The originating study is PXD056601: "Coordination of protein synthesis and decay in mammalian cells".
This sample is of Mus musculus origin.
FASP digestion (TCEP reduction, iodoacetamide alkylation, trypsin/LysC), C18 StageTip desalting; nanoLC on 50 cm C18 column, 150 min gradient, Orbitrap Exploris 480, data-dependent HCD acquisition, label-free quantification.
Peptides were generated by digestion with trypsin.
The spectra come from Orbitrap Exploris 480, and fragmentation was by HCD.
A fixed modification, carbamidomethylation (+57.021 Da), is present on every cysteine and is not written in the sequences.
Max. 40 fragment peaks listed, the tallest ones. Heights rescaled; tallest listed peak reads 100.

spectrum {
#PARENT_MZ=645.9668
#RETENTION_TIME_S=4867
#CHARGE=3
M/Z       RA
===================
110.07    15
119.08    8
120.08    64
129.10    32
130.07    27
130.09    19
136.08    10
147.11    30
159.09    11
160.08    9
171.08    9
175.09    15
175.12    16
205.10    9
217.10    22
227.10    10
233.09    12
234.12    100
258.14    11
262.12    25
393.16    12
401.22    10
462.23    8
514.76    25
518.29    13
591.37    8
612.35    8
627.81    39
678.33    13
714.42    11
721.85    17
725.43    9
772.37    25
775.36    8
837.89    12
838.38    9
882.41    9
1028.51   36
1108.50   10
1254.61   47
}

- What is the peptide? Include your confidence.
  - NFMTSTPEPRPSEWEK | confident, 99%

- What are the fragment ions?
  147.11 is y1, 462.23 is y3, 775.36 is y6, 1028.51 is y8, 514.76 is y8 2+, 1254.61 is y10, 627.81 is y10 2+, 678.33 is y11 2+, 721.85 is y12 2+, 772.37 is y13 2+, 837.89 is y14 2+, 262.12 is b2, 393.16 is b3, 129.10 is y1-H2O, 130.09 is y1-NH3, 258.14 is y2-H2O, 234.12 is a2, 205.10 is int. MT-CO, 227.10 is int. PE, 233.09 is int. MT, 120.08 is F immonium, 159.09 is W immonium

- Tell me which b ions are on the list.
  b2 and b3.